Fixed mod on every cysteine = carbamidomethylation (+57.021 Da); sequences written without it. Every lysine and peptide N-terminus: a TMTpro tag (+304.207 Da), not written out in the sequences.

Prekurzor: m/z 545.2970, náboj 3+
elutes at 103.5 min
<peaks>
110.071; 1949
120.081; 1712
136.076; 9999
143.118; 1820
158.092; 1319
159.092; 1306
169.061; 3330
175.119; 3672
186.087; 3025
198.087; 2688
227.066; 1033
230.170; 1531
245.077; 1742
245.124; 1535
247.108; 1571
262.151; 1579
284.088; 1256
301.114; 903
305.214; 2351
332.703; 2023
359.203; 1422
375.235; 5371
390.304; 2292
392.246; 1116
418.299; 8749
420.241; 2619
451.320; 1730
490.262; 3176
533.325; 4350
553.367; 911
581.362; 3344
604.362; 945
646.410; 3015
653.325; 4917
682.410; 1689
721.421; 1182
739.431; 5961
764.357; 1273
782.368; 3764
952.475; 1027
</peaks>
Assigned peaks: {"immonium Y": 136.076, "y1-NH3": 158.092, "y1": 175.119, "y2-NH3": 245.124, "y2": 262.151, "cleaved tag": 305.214, "y3": 375.235, "a1": 390.304, "b1": 418.299, "y4": 490.262, "a2": 553.367, "b2": 581.362, "y5": 653.325, "b3": 682.410, "b4-H2O": 721.421, "b4": 739.431, "y6-H2O": 764.357, "y6": 782.368, "y8": 952.475}
What it could be:
1) LYTGLEYDLSR (99%)
Modified residues: only the fixed ones
Calculated mass: 1632.8684 Da
Precursor error: +0.5 ppm
Explained intensity: 61%
Cleavages seen: 10 of 10

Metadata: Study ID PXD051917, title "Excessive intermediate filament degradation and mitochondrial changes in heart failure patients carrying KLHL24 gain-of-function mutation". This sample is of Homo sapiens origin. Proteins were proteolysed with trypsin. Tandem mass spectra were obtained on Orbitrap Exploris 480 by means of HCD fragmentation.